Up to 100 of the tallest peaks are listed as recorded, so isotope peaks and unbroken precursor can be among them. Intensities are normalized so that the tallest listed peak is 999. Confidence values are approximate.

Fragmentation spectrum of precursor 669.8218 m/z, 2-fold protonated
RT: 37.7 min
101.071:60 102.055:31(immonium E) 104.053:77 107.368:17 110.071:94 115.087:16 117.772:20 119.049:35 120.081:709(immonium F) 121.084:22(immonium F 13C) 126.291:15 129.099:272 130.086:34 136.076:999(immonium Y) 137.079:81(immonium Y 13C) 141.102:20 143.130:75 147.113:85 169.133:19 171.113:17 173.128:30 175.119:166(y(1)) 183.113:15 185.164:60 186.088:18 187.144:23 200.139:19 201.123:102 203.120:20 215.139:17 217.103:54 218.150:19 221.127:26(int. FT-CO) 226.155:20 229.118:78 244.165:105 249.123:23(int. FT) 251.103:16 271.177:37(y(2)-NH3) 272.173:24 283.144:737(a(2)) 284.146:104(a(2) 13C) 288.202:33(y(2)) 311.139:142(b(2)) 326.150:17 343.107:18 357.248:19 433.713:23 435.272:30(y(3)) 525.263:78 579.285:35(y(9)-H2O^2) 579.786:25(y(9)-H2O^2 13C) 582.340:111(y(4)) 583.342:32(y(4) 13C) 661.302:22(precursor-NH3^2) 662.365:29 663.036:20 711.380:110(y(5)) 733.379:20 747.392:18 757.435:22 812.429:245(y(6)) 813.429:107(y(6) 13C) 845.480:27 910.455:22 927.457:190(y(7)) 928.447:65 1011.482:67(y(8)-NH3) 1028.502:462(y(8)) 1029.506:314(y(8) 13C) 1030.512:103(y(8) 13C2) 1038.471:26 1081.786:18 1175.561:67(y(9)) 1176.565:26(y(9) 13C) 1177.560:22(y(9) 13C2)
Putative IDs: {"YFTDTEFFIR": "99%"}
Modified residues: none; Formula: C65H87N13O18; Mass error: -0.1 ppm; Share of listed intensity explained: 73%; Precursor neutral mass: 1337.629 Da

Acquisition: The biological source of the sample is Musa AAB Group. The sample: material: fruit pulp; extract: phenol extraction, ammonium acetate precipitation, tryptic digest. The digest was prepared with trypsin. Acquired on Q Exactive.